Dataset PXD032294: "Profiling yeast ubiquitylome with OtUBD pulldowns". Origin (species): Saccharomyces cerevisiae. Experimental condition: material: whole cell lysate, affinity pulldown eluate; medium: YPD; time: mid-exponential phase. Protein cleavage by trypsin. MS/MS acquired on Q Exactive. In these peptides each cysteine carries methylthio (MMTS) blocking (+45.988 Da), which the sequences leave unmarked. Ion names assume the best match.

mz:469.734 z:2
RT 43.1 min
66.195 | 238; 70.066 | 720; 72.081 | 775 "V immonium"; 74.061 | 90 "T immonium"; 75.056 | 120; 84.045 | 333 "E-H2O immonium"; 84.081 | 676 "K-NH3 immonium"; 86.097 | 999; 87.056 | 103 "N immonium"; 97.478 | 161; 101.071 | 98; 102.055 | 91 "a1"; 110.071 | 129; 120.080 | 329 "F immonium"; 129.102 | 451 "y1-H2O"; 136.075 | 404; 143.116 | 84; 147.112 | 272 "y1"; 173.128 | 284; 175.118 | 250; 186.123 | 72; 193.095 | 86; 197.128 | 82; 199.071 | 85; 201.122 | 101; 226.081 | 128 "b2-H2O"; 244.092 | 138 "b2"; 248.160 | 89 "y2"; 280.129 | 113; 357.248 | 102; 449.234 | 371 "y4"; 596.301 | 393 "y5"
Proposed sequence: ENVFSNTK
Conf.: 0.99
Not ruled out: none
Mods: none
Theoretical neutral mass: 937.4505 Da
Explained intensity: 51%
Bond coverage: 5 of 7
From protein: Rho-GTPase-activating protein LRG1 (LRG1, P35688)
Position in protein: 601-608
Taxon: Saccharomyces cerevisiae
Stretches of unproven order: E1-N2, S5-N6